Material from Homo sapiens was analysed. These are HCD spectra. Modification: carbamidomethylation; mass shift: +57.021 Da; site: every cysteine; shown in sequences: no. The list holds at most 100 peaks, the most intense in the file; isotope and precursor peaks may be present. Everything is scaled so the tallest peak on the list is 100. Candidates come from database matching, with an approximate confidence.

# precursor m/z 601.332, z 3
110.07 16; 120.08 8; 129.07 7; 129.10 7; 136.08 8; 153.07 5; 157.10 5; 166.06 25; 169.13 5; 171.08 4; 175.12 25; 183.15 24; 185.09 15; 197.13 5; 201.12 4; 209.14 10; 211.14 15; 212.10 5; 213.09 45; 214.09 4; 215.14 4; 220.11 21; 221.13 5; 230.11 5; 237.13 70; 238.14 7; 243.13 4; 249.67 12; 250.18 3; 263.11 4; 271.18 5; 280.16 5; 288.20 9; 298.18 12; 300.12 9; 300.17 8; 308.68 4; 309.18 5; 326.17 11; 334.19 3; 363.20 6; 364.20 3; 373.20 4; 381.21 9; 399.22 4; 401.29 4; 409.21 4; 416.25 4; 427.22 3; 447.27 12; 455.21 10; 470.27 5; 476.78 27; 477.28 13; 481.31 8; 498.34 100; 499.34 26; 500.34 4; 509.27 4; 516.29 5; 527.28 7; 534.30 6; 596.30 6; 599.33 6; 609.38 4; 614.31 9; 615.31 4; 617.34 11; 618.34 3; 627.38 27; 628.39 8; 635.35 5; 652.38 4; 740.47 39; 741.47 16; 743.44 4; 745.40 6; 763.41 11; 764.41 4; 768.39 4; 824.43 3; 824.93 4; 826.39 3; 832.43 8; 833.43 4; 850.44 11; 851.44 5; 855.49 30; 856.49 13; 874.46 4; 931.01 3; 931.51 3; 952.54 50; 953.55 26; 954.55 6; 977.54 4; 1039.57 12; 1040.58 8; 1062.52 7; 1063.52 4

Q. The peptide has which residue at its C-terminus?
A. Residue: arginine (R).

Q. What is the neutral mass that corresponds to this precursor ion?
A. A neutral mass of 1800.974 Da follows from (m/z − 1.00728) × 3.

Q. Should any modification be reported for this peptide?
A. None.

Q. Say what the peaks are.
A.
y1	175.12
y2	288.20
y3	401.29
y4	498.34
y4++	249.67
y5	627.38
y6	740.47
y7	855.49
y8	952.54
y8++	476.78
y9	1039.57
b2	237.13
b3	334.19
b4	447.27
b5	534.30
b6	635.35
b7	763.41
b8	850.44
b10	1062.52
y2-NH3	271.18
y4-NH3	481.31
y5-H2O	609.38
b5-H2O	516.29
b6-H2O	617.34
b6-H2O++	309.18
b7-H2O	745.40
b7-H2O++	373.20
b8-H2O	832.43
a2	209.14
SP-CO internal	157.10
PI-CO internal	183.15
SP internal	185.09
IS internal	201.12
PI internal	211.14
TQ-H2O internal	212.10
PD internal	213.09
LE-CO internal	215.14
TQ internal	230.11
LE internal	243.13
PIS-H2O internal	280.16
PIS internal	298.18
SPD internal	300.12
PDL internal	326.17
PIST internal	399.22
PDLE internal	455.21
PISTQ internal	527.28
PISTQS internal	614.31
imm H	110.07
PD internal isotope	214.09
b2 isotope	238.14
y4++ isotope	250.18
y8++ isotope	477.28
y4 isotope	499.34
y4 2nd isotope	500.34
b6-H2O isotope	618.34
y5 isotope	628.39
y6 isotope	741.47
b7 isotope	764.41
b8-H2O isotope	833.43
b8 isotope	851.44
y7 isotope	856.49
y8 isotope	953.55
y8 2nd isotope	954.55
y9 isotope	1040.58
b10 isotope	1063.52

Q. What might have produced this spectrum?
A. VHPISTQSPDLEPILR
ID confidence: 0.99

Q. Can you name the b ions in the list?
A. b2, b3, b4, b5, b6, b7, b8 and b10.

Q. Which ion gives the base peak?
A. m/z 498.34, ion y4, the last 4 residues (PILR), charge 1+.

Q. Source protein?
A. Kininogen-1 (KNG1, P01042), residues 146 to 161.

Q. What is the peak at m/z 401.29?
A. The ion observed at m/z 401.29 is y3. It represents the last 3 residues (ILR), charge 1+.